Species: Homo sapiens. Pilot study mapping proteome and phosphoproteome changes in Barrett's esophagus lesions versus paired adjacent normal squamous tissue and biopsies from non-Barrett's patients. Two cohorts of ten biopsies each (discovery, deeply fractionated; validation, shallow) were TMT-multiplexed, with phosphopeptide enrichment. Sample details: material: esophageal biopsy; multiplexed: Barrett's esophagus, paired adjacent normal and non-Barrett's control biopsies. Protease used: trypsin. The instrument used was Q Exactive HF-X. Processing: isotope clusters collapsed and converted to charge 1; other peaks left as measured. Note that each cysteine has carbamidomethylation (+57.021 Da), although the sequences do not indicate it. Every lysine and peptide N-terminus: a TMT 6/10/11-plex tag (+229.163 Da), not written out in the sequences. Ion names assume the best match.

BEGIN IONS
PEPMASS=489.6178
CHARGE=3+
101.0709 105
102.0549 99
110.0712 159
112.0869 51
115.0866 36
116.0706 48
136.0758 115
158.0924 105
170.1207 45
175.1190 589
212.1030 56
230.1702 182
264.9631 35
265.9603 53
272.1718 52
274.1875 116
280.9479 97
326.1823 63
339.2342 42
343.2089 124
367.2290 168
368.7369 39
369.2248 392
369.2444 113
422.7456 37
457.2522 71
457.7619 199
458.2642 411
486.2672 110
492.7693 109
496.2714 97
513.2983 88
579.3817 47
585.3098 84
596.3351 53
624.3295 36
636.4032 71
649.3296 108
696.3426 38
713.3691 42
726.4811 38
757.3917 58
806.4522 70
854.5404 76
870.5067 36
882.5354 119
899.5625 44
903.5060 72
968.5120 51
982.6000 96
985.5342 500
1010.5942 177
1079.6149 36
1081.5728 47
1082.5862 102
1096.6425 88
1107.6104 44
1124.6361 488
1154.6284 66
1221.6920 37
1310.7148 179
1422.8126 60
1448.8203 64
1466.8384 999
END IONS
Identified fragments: 175.12 y1 +R; 343.21 y3 +PA; 457.25 y4 +N; 585.31 y5 +Q; 713.37 y6 +Q; 492.77 y9^2+ +LGT; 1081.57 y10 +P; 882.54 b6; 1010.59 b7 +Q; 1124.64 b8 +N; 1221.69 b9 +P; 158.09 y1-NH3; 326.18 y3-NH3; 696.34 y6-NH3; 579.38 b3-NH3; 636.40 b4-NH3; 368.74 b5-H2O^2+; 369.22 b5-NH3^2+; 1107.61 b8-NH3; 854.54 a6; 982.60 a7; 1096.64 a8; 1466.84 prec; 101.07 immonium Q; 112.09 immonium R-NH3; 230.17 cleaved tag
Ranking:
- RPLGTQQNPAR	0.99
PTMs: only the fixed ones; Chemical formula: C59[13C]4H108N21[15N]O18; Explained intensity: 53%; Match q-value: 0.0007; Measured neutral mass: 1465.832 Da; Order not shown by the fragments: L3-T5